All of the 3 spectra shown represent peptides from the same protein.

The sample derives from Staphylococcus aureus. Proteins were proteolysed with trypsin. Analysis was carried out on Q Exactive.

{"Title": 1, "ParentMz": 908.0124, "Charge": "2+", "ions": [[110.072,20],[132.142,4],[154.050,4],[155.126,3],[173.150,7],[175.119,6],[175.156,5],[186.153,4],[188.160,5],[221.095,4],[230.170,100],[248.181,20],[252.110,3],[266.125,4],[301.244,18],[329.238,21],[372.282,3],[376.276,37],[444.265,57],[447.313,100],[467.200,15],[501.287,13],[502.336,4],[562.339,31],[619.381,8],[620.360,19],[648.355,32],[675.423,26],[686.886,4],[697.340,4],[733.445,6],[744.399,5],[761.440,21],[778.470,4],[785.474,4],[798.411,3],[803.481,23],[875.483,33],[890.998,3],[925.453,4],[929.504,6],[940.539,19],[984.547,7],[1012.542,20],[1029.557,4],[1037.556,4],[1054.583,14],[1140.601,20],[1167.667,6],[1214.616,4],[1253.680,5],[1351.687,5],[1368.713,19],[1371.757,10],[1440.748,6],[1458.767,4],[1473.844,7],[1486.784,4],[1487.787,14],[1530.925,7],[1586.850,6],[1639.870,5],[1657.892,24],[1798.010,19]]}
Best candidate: [TMT6plex]-VDGFLNHQIDAK[TMT6plex]
Assignment confidence: near certain
Labelled peaks:
  110.072 H immonium
  230.170 tag ion
  252.110 NH internal
  266.125 HQ internal
  301.244 a1
  329.238 b1
  376.276 y1
  444.265 b2
  447.313 y2
  501.287 b3
  562.339 y3
  620.360 a4
  648.355 b4
  675.423 y4
  733.445 a5
  761.440 b5
  785.474 y5-H2O
  803.481 y5
  875.483 b6
  940.539 y6
  984.547 a7
  1012.542 b7
  1037.556 y7-NH3
  1054.583 y7
  1140.601 b8
  1167.667 y8
  1253.680 b9
  1351.687 b10-NH3
  1368.713 b10
  1371.757 y10
  1486.784 y11

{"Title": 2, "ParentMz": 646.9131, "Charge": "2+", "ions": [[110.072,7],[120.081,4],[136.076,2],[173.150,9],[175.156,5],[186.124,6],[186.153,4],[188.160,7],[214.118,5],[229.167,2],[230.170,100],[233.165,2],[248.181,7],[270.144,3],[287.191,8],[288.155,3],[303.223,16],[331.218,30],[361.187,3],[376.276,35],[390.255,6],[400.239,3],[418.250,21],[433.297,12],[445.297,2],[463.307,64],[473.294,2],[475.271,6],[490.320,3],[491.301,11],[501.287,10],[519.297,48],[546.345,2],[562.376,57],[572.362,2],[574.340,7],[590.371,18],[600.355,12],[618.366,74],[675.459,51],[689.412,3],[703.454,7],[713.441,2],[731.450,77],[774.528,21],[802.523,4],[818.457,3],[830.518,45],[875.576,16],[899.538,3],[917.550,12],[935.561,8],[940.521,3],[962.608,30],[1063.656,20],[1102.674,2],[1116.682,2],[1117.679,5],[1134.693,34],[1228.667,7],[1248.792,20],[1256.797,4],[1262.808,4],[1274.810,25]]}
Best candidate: [TMT6plex]-TSTVIVSK[TMT6plex]
Assignment confidence: near certain
Labelled peaks:
  230.170 tag ion
  270.144 STV-H2O internal
  288.155 STV internal
  303.223 a1
  331.218 b1
  376.276 y1
  390.255 a2
  400.239 b2-H2O
  418.250 b2
  445.297 y2-H2O
  463.307 y2
  473.294 y7-NH3++
  491.301 a3
  501.287 b3-H2O
  519.297 b3
  562.376 y3
  590.371 a4
  600.355 b4-H2O
  618.366 b4
  675.459 y4
  703.454 a5
  713.441 b5-H2O
  731.450 b5
  774.528 y5
  802.523 a6
  830.518 b6
  875.576 y6
  899.538 b7-H2O
  917.550 b7
  962.608 y7

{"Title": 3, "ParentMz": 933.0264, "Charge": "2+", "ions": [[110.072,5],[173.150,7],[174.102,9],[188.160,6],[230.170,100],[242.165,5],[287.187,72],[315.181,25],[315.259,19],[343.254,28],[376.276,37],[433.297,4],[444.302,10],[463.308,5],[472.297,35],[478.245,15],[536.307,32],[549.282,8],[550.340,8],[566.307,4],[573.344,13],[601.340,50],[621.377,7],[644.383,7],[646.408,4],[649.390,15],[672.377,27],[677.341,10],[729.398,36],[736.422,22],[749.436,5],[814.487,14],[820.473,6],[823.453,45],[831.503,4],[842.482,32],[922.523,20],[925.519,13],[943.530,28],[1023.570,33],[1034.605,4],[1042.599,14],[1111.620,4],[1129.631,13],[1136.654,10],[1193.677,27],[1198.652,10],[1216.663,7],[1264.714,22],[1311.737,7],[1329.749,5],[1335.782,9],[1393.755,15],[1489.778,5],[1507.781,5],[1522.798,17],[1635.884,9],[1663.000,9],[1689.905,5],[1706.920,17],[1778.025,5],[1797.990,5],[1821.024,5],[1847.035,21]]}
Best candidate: [TMT6plex]-LEEAGLTVSSLC[Carbamidomethyl]K[TMT6plex]
Assignment confidence: near certain
Labelled peaks:
  230.170 tag ion
  315.259 a1
  343.254 b1
  376.276 y1
  444.302 a2
  472.297 b2
  536.307 y2
  573.344 a3
  601.340 b3
  644.383 a4
  649.390 y3
  672.377 b4
  729.398 b5
  736.422 y4
  814.487 a6
  823.453 y5
  842.482 b6
  922.523 y6
  925.519 b7-H2O
  943.530 b7
  1023.570 y7
  1042.599 b8
  1111.620 b9-H2O
  1129.631 b9
  1136.654 y8
  1193.677 y9
  1198.652 b10-H2O
  1216.663 b10
  1264.714 y10
  1311.737 b11-H2O
  1329.749 b11
  1393.755 y11
  1489.778 b12
  1522.798 y12

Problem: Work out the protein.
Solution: Xanthine phosphoribosyltransferase (xpt, Q99WJ1).

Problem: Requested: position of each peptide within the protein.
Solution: VDGFLNHQIDAK (22-33), TSTVIVSK (104-111), LEEAGLTVSSLCK (165-177).

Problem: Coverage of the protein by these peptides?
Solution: Coverage = 33/192 residues = 17%.